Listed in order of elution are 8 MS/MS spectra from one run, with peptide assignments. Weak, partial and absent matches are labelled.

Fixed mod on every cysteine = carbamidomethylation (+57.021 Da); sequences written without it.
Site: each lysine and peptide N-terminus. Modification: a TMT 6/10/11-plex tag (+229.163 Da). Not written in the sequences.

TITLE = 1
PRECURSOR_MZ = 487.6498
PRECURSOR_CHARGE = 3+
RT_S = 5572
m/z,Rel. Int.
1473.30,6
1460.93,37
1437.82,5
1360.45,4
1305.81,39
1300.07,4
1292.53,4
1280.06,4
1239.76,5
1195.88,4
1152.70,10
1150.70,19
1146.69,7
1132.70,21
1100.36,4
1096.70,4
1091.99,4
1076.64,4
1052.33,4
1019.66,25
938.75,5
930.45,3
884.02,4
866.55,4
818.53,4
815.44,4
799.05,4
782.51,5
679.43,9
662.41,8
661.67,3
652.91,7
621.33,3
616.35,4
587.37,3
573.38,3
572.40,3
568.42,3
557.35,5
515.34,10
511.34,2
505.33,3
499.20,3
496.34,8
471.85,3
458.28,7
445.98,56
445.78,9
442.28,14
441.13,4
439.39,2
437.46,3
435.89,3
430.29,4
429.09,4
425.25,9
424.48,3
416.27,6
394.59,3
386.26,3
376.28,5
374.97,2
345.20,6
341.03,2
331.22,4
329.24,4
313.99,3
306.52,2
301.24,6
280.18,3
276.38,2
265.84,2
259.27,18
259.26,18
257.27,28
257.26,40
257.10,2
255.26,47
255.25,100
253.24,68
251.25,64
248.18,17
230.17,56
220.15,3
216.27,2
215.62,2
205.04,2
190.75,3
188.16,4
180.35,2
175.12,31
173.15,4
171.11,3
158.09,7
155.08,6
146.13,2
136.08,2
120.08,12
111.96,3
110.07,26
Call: VSVFKPGLR, 90%
Peak identities:
- 175.12: y1
- 442.28: y4
- 1132.70: y8
- 329.24: b1
- 416.27: b2
- 515.34: b3
- 662.41: b4
- 1019.66: b5
- 587.37: b7^2+
- 158.09: y1-NH3
- 425.25: y4-NH3
- 782.51: y5-NH3
- 301.24: a1
- 1460.93: precursor
- 120.08: F immonium
- 230.17: tag ion

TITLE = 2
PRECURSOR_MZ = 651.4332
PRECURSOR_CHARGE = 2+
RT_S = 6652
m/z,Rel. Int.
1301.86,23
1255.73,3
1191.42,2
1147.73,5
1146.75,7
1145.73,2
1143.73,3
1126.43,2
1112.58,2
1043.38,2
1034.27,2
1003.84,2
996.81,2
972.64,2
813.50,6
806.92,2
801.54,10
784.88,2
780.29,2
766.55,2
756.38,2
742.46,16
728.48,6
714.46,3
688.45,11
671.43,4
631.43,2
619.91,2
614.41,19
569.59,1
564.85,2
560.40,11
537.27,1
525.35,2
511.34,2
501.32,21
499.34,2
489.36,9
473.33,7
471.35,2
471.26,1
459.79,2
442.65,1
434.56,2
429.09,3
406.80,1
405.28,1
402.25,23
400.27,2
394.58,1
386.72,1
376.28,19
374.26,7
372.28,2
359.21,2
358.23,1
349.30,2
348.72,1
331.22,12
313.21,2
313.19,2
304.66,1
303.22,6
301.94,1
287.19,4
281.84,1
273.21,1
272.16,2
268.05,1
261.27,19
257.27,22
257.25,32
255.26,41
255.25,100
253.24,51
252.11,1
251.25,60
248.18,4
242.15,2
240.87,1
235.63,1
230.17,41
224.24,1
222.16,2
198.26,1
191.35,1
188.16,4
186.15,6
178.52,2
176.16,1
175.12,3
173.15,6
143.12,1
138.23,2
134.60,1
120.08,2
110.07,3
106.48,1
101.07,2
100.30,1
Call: TAVLQALK, 95%
Peak identities:
- 376.28: y1
- 489.36: y2
- 560.40: y3
- 688.45: y4
- 801.54: y5
- 331.22: b1
- 402.25: b2
- 501.32: b3
- 614.41: b4
- 742.46: b5
- 813.50: b6
- 471.35: y2-H2O
- 671.43: y4-NH3
- 303.22: a1
- 374.26: a2
- 473.33: a3
- 1301.86: precursor
- 313.19: internal-LQA
- 101.07: Q immonium
- 230.17: tag ion

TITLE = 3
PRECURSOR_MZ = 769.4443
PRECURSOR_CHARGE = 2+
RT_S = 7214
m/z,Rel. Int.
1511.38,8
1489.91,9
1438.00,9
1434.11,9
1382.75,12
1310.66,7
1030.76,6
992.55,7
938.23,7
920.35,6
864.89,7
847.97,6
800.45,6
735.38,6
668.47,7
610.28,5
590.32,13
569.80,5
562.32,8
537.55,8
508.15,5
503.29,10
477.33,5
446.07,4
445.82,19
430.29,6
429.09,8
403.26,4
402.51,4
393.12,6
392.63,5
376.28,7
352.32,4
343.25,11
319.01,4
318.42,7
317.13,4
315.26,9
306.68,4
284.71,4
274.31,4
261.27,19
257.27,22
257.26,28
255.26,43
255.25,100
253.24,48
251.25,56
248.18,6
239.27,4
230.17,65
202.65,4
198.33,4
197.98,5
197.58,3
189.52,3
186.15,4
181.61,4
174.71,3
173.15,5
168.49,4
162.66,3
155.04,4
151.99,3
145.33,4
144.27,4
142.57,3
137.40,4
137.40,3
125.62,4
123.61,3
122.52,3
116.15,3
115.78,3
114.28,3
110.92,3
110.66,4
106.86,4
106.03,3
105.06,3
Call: ICSPLFNTK, 65%
Peak identities:
- 376.28: y1
- 477.33: y2
- 343.25: b1
- 503.29: b2
- 590.32: b3
- 800.45: b5
- 315.26: a1
- 562.32: a3
- 230.17: tag ion

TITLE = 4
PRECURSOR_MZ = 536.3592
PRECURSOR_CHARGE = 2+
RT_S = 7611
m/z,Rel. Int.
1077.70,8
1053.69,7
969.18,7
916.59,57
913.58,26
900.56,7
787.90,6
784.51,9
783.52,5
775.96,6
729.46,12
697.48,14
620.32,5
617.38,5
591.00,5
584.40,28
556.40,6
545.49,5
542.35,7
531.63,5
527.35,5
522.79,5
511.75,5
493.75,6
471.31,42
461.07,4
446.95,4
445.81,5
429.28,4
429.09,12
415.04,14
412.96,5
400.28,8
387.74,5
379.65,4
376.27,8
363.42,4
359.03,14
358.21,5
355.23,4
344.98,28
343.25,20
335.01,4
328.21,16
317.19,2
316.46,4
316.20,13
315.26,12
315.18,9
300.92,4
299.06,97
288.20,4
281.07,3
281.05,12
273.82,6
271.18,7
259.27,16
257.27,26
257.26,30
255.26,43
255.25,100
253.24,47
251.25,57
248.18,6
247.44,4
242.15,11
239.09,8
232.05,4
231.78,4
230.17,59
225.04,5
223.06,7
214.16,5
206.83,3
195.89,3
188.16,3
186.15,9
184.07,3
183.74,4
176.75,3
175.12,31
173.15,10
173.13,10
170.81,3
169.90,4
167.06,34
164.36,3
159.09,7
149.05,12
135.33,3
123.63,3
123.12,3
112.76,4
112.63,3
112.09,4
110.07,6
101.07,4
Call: unknown

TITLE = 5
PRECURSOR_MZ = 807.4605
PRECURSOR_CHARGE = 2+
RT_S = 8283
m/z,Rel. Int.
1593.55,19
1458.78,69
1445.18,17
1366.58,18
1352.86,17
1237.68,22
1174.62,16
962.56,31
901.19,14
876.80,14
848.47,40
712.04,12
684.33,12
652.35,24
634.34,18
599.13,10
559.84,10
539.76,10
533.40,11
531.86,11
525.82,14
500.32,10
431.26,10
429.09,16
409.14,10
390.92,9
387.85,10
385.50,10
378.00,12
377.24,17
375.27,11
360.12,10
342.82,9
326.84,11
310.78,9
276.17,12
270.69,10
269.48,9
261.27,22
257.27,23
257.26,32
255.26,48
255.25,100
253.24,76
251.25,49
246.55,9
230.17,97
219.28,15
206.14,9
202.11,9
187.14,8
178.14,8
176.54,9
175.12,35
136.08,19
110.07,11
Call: FSTSPVLYTLTR, 85%
Peak identities:
- 175.12: y1
- 276.17: y2
- 962.56: y8
- 1237.68: y11
- 377.24: b1
- 652.35: b4
- 848.47: b6
- 634.34: b4-H2O
- 136.08: Y immonium
- 230.17: tag ion

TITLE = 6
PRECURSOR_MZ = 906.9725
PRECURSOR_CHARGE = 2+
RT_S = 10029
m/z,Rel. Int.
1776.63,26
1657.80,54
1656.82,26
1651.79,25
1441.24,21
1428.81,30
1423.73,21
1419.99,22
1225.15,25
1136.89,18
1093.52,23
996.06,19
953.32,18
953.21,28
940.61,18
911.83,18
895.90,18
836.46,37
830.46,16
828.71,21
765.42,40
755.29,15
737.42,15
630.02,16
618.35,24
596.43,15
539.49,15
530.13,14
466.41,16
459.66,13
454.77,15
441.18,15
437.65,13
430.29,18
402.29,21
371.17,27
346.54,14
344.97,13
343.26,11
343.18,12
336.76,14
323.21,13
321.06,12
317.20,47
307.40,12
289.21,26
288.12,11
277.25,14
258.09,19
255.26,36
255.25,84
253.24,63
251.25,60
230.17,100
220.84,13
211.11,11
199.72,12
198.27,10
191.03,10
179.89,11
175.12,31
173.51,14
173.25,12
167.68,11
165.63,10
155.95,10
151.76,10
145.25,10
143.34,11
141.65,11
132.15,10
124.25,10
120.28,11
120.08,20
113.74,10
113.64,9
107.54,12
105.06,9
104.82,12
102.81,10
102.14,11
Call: SIMGFAPCLFVGER, 90%
Peak identities:
- 175.12: y1
- 317.20: b1
- 430.29: b2
- 618.35: b4
- 765.42: b5
- 836.46: b6
- 289.21: a1
- 402.29: a2
- 737.42: a5
- 120.08: F immonium
- 230.17: tag ion

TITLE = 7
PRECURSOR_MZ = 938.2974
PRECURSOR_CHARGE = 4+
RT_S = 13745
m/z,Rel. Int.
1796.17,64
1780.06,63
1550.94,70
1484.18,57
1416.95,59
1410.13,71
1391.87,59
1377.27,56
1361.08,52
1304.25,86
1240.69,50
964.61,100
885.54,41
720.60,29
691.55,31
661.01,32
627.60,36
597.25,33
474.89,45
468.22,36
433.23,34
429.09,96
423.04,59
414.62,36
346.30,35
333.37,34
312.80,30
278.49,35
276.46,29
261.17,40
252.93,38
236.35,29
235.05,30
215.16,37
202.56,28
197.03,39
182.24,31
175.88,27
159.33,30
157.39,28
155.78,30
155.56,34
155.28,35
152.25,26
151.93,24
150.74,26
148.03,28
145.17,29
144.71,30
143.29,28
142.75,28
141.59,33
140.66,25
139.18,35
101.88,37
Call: unassigned

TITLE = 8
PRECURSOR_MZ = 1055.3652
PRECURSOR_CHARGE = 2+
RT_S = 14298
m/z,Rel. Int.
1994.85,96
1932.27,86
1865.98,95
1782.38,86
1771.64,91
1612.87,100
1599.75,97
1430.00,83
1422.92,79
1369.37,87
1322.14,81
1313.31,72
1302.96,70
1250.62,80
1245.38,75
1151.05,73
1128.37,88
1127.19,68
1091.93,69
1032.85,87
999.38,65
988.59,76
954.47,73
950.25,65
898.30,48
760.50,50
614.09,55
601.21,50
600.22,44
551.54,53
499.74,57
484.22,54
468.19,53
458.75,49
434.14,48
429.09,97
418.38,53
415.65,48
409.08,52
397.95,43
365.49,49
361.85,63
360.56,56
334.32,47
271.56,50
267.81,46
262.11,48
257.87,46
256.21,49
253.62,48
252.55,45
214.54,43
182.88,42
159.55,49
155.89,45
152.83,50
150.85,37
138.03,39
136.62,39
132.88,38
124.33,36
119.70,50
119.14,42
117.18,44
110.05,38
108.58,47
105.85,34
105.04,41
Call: unidentified

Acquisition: Organism(s): Cyprinodon variegatus. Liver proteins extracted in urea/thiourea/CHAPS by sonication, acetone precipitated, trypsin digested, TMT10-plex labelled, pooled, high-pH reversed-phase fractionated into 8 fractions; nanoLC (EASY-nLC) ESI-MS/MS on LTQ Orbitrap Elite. Recorded for this sample: run type: fraction series; material: liver; sex: male; TMT mix: 5 ethinyl estradiol 100 ng/L pools and 5 solvent control (DMSO) pools; time: 7 days exposure. Cleavage enzyme: trypsin. Mass spectrometer used: LTQ Orbitrap Elite.